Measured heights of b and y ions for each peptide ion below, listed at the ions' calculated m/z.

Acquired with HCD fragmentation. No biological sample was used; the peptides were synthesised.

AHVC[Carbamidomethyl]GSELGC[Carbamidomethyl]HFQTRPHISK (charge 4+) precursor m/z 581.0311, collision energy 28
147.1128 (336) y1
209.1033 (999) b2
234.1448 (200) y2
308.1717 (431) b3
489.9140 (60) y12+++
527.6086 (284) y13+++
536.2209 (232) b10++
557.3118 (84) y9++
618.6407 (71) y16+++
625.8412 (238) y10++
658.9652 (256) b17+++
671.9843 (590) y17+++
696.6599 (111) b18+++
705.0070 (492) y18+++
725.6705 (113) b19+++
734.3673 (699) y12++
741.2985 (394) b7
790.9094 (216) y13++
927.4574 (453) y16++

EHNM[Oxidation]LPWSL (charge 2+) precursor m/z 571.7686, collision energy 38
110.0706 (103) immonium H
132.1019 (845) y1
219.1339 (999) y2
264.5972 (78) b4++
267.1088 (490) b2
321.1392 (29) b5++
381.1517 (631) b3
405.2133 (65) y3
502.2660 (117) y4
528.1871 (993) b4
641.2712 (968) b5
738.3239 (129) b6
924.4033 (29) b7

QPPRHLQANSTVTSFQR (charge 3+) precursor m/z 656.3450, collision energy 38
175.1190 (300) y1
226.1186 (55) b2
240.1399 (10) b4++
303.1775 (71) y2
365.2114 (191) b6++
450.2459 (129) y3
463.2405 (35) y8++
479.2725 (15) b4
520.2620 (54) y9++
537.2780 (347) y4
616.3314 (73) b5
638.3256 (999) y5
729.4155 (68) b6
737.3940 (554) y6
744.8813 (19) y13++
822.9319 (17) y14++
838.4418 (376) y7
857.4741 (17) b7
871.4583 (670) y15++
919.9846 (74) y16++
925.4738 (367) y8
928.5112 (32) b8
1039.5167 (234) y9
1110.5538 (250) y10
1238.6124 (83) y11
1351.6964 (18) y12
1488.7554 (34) y13

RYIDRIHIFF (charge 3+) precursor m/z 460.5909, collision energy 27
166.0863 (167) y1
313.1547 (152) y2
320.1717 (1) b2
338.6945 (1) y5++
352.6956 (21) b5++
409.2376 (14) b6++
416.7451 (3) y6++
426.2387 (3) y3
433.2558 (2) b3
477.7670 (999) b7++
534.3091 (837) b8++
548.2827 (28) b4
607.8433 (320) b9++
704.3839 (1) b5
954.5268 (3) b7

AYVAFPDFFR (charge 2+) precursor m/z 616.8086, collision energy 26
175.1190 (19) y1
235.1077 (775) b2
322.1874 (9) y2
334.1761 (462) b3
341.1714 (53) y5++
405.2133 (211) b4
414.7056 (154) y6++
469.2558 (95) y3
499.7584 (30) y8++
552.2817 (53) b5
581.2900 (8) y9++
584.2827 (30) y4
681.3355 (999) y5
828.4039 (580) y6
899.4410 (879) y7
998.5094 (392) y8
1161.5728 (2) y9

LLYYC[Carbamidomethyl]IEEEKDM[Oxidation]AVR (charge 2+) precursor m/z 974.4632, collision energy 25
175.1190 (115) y1
227.1754 (151) b2
345.2245 (71) y3
390.2387 (277) b3
492.2599 (224) y4
553.3021 (52) b4
607.2868 (157) y5
698.3158 (126) y11++
713.3327 (150) b5
735.3818 (147) y6
779.8474 (587) y12++
826.4167 (131) b6
861.3791 (999) y13++
864.4244 (145) y7
917.9211 (168) y14++
955.4594 (57) b7
993.4670 (266) y8
1122.5095 (385) y9
1213.5446 (63) b9
1235.5936 (182) y10
1395.6243 (183) y11
1456.6665 (103) b11

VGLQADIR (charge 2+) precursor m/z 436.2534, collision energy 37
157.0972 (65) b2
175.1190 (165) y1
237.6372 (2) y4++
270.1812 (17) b3
288.2030 (999) y2
301.6665 (3) y5++
358.2085 (1) y6++
398.2398 (2) b4
403.2299 (48) y3
469.2769 (1) b5
474.2671 (99) y4
602.3256 (154) y5
697.3879 (1) b7
715.4097 (36) y6
772.4312 (175) y7

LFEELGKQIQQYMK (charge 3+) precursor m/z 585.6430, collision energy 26
147.1128 (34) y1
261.1598 (188) b2
278.1533 (28) y2
390.2024 (30) b3
441.2166 (27) y3
473.2556 (5) b8++
519.2449 (34) b4
533.7893 (9) y8++
562.3000 (144) y9++
569.2752 (31) y4
618.8421 (149) y10++
632.3290 (8) b5
683.3634 (196) y11++
697.3338 (58) y5
739.3879 (144) b12++
747.8847 (999) y12++
810.4178 (44) y6
821.4189 (415) y13++
938.4764 (45) y7
945.5040 (26) b8
1123.5929 (22) y9

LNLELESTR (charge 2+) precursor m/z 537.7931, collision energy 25
175.1190 (23) y1
228.1343 (999) b2
276.1666 (27) y2
303.1663 (7) y5++
341.2183 (199) b3
363.1987 (181) y3
367.6876 (3) y6++
424.2296 (93) y7++
470.2609 (138) b4
481.2511 (63) y8++
492.2412 (399) y4
583.3450 (38) b5
605.3253 (888) y5
712.3876 (16) b6
734.3679 (735) y6
799.4196 (3) b7
847.4520 (979) y7
961.4949 (209) y8